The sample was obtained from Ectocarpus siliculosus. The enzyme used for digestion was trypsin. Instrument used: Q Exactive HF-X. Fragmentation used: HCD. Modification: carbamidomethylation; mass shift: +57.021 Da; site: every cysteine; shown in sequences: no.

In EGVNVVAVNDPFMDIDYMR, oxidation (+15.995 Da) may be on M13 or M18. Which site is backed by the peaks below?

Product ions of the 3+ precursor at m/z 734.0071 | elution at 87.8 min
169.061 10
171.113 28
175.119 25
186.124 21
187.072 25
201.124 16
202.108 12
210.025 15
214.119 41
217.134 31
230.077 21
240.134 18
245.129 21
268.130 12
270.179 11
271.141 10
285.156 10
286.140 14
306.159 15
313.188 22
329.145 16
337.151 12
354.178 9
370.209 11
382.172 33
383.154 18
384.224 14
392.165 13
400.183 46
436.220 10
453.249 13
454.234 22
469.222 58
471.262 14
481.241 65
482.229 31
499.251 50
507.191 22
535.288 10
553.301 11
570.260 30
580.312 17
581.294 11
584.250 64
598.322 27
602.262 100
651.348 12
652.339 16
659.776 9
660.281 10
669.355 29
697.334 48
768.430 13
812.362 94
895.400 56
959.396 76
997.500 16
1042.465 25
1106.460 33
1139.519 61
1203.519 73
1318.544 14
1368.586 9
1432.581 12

Ion(s) y3 at 469.222, y4 at 584.250 and y6 at 812.362: match for M13, no match for M18. The modification is assigned to M13: EGVNVVAVNDPFM(+15.99)DIDYMR.

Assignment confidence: 99%
Peak identities:
  175.12 y1
  306.16 y2
  469.22 y3
  584.25 y4
  697.33 y5
  812.36 y6
  959.40 y7
  1106.46 y8
  1203.52 y9
  602.26 y9^2
  1318.54 y10
  659.78 y10^2
  1432.58 y11
  187.07 b2
  286.14 b3
  400.18 b4
  499.25 b5
  598.32 b6
  669.36 b7
  768.43 b8
  997.50 b10
  895.40 y7-64
  1042.47 y8-64
  1139.52 y9-64
  570.26 y9-64^2
  1368.59 y11-64
  169.06 b2-18
  268.13 b3-18
  382.17 b4-18
  383.15 b4-17
  481.24 b5-18
  482.23 b5-17
  580.31 b6-18
  581.29 b6-17
  651.35 b7-18
  171.11 int(VA)
  186.12 int(VN-28)
  214.12 int(VN)
  217.13 int(PF-28)
  230.08 int(ND)
  245.13 int(PF)
  270.18 int(VVA)
  271.14 int(GVN)
  285.16 int(AVN)
  313.19 int(VNV)
  329.15 int(VND)
  370.21 int(GVNV)
  384.22 int(NVVA)
  392.17 int(PFM(+15.99))
  507.19 int(DPFM(+15.99))
  660.28 y10^2 iso1